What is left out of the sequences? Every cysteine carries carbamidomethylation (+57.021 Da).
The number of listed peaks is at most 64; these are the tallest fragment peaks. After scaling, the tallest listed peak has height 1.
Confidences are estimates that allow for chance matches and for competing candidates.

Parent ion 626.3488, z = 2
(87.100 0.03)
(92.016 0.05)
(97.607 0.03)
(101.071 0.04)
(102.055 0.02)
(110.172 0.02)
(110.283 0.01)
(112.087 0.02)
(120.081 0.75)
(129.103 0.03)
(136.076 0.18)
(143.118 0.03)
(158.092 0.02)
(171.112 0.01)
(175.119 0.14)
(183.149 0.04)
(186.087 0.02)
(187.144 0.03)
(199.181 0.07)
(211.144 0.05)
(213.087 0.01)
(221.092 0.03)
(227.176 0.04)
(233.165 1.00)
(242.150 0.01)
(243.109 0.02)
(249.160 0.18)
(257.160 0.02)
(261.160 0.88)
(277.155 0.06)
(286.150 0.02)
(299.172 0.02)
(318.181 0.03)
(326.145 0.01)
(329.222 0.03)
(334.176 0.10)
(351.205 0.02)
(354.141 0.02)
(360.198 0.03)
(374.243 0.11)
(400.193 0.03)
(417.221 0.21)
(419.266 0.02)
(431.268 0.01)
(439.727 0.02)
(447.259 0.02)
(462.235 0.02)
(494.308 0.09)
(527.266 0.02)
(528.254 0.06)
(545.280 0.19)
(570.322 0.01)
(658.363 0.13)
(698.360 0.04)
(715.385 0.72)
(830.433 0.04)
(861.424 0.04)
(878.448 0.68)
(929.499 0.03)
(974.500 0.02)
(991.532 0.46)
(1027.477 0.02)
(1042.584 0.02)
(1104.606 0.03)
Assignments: imm. Q 101.071, imm. R-NH3 112.087, imm. F 120.081, imm. Y 136.076, int. GL-CO 143.118, y1-NH3 158.092, int. GL 171.112, y1 175.119, int. QG 186.087, int. LL-CO 199.181, int. YG 221.092, int. LL 227.176, a2 233.165, int. LQ 242.150, int. QGG 243.109, int. LY-CO 249.160, b2 261.160, int. LY 277.155, y2-NH3 286.150, int. GLQ 299.172, int. LYG 334.176, y3 360.198, b3 374.243, y4-NH3 400.193, y4 417.221, y8++ 439.727, int. LLYG 447.259, int. YGLQ 462.235, y5-NH3 528.254, y5 545.280, y6 658.363, y7-NH3 698.360, y7 715.385, y8-NH3 861.424, y8 878.448, y9-NH3 974.500, y9 991.532, y10 1104.606
Candidate: FLLYGLQGGQR, probability 99%
Formula: C58H90N16O15 | Theoretical neutral mass: 1250.6772 Da | Precursor error: +4.7 ppm | Bond coverage: 9 of 10

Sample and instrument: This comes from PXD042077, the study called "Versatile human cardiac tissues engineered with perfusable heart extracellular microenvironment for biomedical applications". The biological source of the sample is Sus scrofa domesticus. Recorded for this sample: material: decellularized heart extracellular matrix hydrogel. The sample was digested using trypsin. Which instrument and fragmentation? Q Exactive HF and HCD.